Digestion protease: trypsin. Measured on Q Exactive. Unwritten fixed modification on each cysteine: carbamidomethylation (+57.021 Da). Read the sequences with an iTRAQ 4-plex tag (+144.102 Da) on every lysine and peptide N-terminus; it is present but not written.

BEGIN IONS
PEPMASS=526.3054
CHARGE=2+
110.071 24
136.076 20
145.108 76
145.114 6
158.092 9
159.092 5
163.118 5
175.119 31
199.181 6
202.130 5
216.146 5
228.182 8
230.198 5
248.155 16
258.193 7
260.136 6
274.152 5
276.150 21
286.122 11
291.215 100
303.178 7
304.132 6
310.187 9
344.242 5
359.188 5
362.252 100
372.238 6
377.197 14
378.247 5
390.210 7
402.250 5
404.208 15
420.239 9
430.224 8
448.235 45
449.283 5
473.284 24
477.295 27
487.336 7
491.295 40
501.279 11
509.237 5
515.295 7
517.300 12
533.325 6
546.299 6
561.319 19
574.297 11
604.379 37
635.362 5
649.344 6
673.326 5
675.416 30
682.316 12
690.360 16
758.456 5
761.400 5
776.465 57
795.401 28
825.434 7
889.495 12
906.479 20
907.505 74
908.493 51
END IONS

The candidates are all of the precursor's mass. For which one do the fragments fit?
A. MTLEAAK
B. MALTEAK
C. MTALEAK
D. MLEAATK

Candidate C. For the b and y ions, the match counts are 8 for A, 8 for B, 12 for C and 4 for D.

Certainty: almost certain, 99%
Peak labels: 362.252 [y2], 291.215 [y1], 145.108 [tag ion], 776.465 [y6], 448.235 [b3], 491.295 [y3], 604.379 [y4], 675.416 [y5], 473.284 [y3-18], 276.150 [b1], 561.319 [b4], 248.155 [a1], 690.360 [b5], 377.197 [b2], 517.300 [precursor-18^2+], 420.239 [a3], 430.224 [b3-18], 533.325 [a4], 758.456 [y6-18], 344.242 [y2-18], 359.188 [b2-18], 761.400 [b6]